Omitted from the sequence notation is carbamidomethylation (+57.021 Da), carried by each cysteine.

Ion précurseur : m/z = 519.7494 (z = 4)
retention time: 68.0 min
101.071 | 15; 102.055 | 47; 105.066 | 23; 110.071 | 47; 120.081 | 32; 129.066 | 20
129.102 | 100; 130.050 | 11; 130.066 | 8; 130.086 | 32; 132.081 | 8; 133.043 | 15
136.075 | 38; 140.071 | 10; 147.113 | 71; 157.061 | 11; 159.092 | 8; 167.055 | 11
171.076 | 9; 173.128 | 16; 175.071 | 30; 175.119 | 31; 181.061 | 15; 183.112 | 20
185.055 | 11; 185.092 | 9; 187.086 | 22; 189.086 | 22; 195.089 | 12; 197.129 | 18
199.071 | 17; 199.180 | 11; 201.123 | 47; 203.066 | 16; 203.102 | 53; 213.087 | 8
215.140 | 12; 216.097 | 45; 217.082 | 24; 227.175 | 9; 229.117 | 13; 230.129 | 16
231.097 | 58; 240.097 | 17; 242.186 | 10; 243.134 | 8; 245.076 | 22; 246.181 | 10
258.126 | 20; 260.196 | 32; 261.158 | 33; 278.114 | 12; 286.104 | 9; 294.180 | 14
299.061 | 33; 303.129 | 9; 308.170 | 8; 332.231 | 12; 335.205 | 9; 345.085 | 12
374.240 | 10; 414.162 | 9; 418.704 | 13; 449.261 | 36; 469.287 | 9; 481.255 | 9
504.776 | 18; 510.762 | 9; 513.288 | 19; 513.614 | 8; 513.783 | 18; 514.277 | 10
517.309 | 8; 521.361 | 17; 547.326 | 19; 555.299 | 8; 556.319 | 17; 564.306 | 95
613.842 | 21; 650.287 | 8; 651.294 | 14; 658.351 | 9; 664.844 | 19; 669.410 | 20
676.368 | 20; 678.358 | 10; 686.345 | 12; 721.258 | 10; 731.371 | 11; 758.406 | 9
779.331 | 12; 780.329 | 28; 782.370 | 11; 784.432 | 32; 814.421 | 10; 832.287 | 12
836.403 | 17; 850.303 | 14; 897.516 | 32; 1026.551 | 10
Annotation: 147.11 y1 +K; 332.23 y3 +GK; 469.29 y4 +H; 556.32 y5 +S; 669.41 y6 +L; 335.21 y6^2; 784.43 y7 +D; 897.52 y8 +L; 449.26 y8^2; 1026.55 y9 +E; 513.78 y9^2; 564.31 y10^2 +T; 613.84 y11^2 +V; 678.36 y12^2 +E; 216.10 b2 +SQ; 303.13 b3 +S; 721.26 b7; 850.30 b8 +E; 129.10 y1-18; 130.09 y1-17; 504.78 y9-18^2; 555.30 y10-18^2; 199.07 b2-17; 286.10 b3-17; 414.16 b4-18; 832.29 b8-18; 101.07 imm. Q; 102.06 imm. E; 110.07 imm. H
Candidate: SQSESSDEVTELDLSHGKK, 99%
PTMs: none
Elemental formula: C84H138N24O37
Precursor mass error: +1.5 ppm
Share of listed intensity explained: 39%
Bond coverage: 13 of 18
Taxon: Homo sapiens
Order not shown by the fragments: S1-Q2, E4-D7, G17-K18

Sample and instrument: The sample comes from Homo sapiens. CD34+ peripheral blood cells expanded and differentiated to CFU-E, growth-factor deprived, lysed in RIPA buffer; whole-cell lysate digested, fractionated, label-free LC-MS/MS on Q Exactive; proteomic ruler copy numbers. Experimental condition: strain: primary erythroid progenitor (CFU-E) cells; material: whole cell lysate; clinical group: healthy donor; treatment: unstimulated, growth factor deprived; method: label-free LC-MS/MS, Q Exactive. Digestion was done with trypsin. Fragmentation technique: HCD.